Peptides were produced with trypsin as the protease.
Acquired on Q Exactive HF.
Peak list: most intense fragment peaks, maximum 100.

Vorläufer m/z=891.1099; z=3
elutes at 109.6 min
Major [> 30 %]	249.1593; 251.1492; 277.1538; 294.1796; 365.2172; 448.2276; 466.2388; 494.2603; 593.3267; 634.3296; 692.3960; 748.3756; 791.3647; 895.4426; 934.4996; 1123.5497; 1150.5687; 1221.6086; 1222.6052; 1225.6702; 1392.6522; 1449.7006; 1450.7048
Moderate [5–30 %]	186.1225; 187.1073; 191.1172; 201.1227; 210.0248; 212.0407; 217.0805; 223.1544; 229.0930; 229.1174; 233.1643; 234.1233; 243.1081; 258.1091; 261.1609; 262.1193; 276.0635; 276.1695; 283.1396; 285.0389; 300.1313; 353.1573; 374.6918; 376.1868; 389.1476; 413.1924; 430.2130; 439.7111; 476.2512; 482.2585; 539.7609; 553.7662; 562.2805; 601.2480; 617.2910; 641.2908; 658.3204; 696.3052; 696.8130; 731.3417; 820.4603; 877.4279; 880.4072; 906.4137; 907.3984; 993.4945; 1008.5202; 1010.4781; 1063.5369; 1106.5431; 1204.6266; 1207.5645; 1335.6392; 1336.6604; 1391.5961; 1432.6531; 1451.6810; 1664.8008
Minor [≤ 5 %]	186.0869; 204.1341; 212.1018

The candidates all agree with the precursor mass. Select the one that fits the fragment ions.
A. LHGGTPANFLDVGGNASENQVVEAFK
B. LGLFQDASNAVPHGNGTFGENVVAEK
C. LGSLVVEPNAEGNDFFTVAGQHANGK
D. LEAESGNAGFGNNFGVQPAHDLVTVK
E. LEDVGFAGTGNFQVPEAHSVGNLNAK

Answer: A, LHGGTPANFLDVGGNASENQVVEAFK. In terms of matched b and y ions, the counts are 26 for A, 1 for B, 1 for C, 0 for D and 0 for E.

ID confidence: confident, 99%
Ions assigned: AN internal 186.09, LD-CO internal 201.12, SE internal 217.08, a2 223.15, GGN internal 229.09, LD internal 229.12, FL-CO internal 233.16, NF-CO internal 234.12, NQ internal 243.11, b2 251.15, FL internal 261.16, NF internal 262.12, y2-H2O 276.17, y2-NH3 277.15, PAN internal 283.14, y2 294.18, GGNA internal 300.13, HGGT internal 353.16, y3 365.22, b8 2+ 374.69, FLD internal 376.19, b9-NH3 2+ 439.71, b9 2+ 448.23, b5 466.24, y4-H2O 476.25, y4 494.26, b11-NH3 2+ 553.77, b11 2+ 562.28, y5 593.33, b7 634.33, PANFLD internal 658.32, y6 692.40, b8-NH3 731.34, b8 748.38, y7 820.46, b9-H2O 877.43, b9 895.44, y8 934.50, b10 1008.52, y19-H2O 2+ 1010.48, y9 1063.54, b11 1123.55, y10 1150.57, y11 1221.61, b12 1222.61, y12 1335.64, b14 1336.66, y13 1392.65, y14-NH3 1432.65, y14 1449.70, b15 1450.70